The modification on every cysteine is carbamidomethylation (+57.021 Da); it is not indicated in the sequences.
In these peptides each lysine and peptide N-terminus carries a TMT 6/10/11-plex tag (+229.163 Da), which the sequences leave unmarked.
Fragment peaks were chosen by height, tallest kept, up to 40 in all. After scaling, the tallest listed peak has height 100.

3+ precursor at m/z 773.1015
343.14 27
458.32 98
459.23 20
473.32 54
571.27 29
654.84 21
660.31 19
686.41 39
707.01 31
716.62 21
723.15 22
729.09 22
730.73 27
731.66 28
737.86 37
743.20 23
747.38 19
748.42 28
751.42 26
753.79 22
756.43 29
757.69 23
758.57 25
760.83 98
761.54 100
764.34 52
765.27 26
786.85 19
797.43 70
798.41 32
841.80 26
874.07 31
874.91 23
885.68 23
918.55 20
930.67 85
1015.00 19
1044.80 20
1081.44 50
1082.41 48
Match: LDLPEPGKEDEYPK
How sure: 99%
Modifications: only the fixed ones
Molecular formula: C97[13C]12H172N19[15N]3O32
Calculated monoisotopic mass: 2316.2822 Da
Precursor mass error: +0.2 ppm
Explained intensity: 45%
Bond coverage: 7 of 13
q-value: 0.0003
Source protein: USP6 N-terminal-like protein (USP6NL, Q92738)
Residues: 354-367
Protein's organism: Homo sapiens
Order not fixed by the main ion series: P4-E5, P6-K8, E9-E11, P13-K14
Annotation:
- b2, 458.32
- y9²⁺, 760.83
- y12²⁺, 930.67
- b5, 797.43
- y2, 473.32
- b5 isotope, 798.41
- y11²⁺, 874.07
- b3, 571.27
- y4-NH3, 748.42
- b1, 343.14
- b11²⁺, 841.80
- b8²⁺, 654.84
- b2 isotope, 459.23
- y4-H2O, 747.38

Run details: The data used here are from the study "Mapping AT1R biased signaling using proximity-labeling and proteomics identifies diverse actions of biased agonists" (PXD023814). Sample organism: Homo sapiens. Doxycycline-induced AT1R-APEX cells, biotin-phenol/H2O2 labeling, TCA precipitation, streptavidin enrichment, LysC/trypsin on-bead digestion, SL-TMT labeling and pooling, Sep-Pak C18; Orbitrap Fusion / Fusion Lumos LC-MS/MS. The sample: material: cells (streptavidin-enriched proximity-labeled proteins); genotype: doxycycline-inducible AT1R-APEX overexpression; extract: biotin-streptavidin enrichment; method: TMT multiplexed labeling, Orbitrap. Proteins were digested with trypsin. Fragmentation by CID. Fragments were measured at unit resolution, so match them within 0.5 m/z.